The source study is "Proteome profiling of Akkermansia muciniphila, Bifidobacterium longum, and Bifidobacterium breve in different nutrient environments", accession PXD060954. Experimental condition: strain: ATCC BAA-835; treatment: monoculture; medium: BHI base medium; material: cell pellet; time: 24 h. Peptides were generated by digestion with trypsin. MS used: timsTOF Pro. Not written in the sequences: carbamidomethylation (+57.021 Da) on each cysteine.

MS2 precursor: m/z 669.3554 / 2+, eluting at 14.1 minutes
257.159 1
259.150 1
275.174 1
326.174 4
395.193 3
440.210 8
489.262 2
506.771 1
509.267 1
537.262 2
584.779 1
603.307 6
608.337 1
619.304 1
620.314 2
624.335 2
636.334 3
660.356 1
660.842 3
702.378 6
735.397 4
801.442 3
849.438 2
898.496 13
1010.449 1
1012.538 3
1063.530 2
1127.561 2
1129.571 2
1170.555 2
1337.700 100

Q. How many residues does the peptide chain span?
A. The peptide has 12 residues.

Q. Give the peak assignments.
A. prec+ 1337.700, y8+ 898.496, b4+ 440.210, y6+ 702.378, y5+ 603.307, b7+ 735.397, b3+ 326.174, y7+ 801.442, y9+ 1012.538, b6+ 636.334, prec-NH3++ 660.842, b10+ 1063.530, y10+ 1127.561, PVVNVD internal 624.335, b8+ 849.438, y4+ 489.262, b5+ 537.262, b6-NH3+ 619.304, y2-H2O+ 257.159, a5+ 509.267, a6+ 608.337, y2+ 275.174, y9++ 506.771, prec-H2O++ 660.356

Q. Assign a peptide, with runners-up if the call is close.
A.
1. PLDNPVVNVDQK: confident, 99%